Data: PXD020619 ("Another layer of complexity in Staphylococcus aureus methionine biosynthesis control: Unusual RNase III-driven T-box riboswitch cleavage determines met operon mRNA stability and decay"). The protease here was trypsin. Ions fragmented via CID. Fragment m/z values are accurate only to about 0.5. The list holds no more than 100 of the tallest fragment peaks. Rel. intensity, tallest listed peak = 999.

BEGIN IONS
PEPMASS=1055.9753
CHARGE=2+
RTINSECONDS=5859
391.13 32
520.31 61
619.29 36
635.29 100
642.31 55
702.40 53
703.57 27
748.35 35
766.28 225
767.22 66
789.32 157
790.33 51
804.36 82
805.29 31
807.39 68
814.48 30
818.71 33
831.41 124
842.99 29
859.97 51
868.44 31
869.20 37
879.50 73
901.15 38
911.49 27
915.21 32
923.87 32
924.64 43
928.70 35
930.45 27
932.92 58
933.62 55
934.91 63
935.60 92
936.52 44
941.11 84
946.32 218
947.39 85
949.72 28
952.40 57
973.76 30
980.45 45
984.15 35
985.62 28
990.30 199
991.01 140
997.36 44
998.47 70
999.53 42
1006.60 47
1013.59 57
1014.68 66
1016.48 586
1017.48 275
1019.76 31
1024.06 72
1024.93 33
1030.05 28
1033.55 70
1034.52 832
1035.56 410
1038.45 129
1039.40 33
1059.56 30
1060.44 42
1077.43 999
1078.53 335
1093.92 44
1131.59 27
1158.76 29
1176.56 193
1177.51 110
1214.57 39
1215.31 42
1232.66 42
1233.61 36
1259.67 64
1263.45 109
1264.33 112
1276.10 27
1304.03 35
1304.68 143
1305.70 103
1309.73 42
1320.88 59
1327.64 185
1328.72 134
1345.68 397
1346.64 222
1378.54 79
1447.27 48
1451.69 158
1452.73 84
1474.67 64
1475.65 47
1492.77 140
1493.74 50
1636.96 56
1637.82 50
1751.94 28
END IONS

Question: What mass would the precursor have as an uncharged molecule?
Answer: Evaluating 2 × (m/z − 1.00728) gives 2109.936 Da.

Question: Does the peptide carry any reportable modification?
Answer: Yes, the peptide bears oxidation on M13.

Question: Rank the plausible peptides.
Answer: ETEDGQFKVPTIM[+15.9949]NEEDL, probability 99%

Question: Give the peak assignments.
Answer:
- 1077.43: y9
- 1034.52: b9
- 1016.48: b9-H2O
- 1035.56: b9 isotope
- 1345.68: b12
- 1078.53: y9 isotope
- 766.28: y6
- 1346.64: b12 isotope
- 1176.56: y10
- 1327.64: b12-H2O
- 1451.69: y12
- 789.32: b7-H2O
- 1304.68: y11
- 1492.77: b13
- 1328.72: b12-H2O isotope
- 1177.51: y10 isotope
- 1305.70: y11 isotope
- 935.60: b8
- 1452.73: y12 isotope
- 941.11: y16²⁺
- 804.36: b14²⁺
- 879.50: y7
- 807.39: b7
- 767.22: y6 isotope
- 1474.67: b13-H2O
- 642.31: b6-H2O
- 1493.74: b13 isotope
- 980.45: y8
- 936.52: b8 isotope
- 1232.66: b11
- 1060.44: y9-NH3
- 1214.57: b11-H2O
- 1233.61: b11 isotope
- 619.29: y5
- 748.35: y6-H2O
- 1059.56: y9-H2O
- 1751.94: y15
- 1131.59: b10

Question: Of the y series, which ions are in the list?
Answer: y5, y6, y7, y8, y9, y10, y11, y12, y15 and y16.

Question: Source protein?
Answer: Aspartyl/glutamyl-tRNA(Asn/Gln) amidotransferase subunit C (gatC, A6QIC9), residues 83 to 100.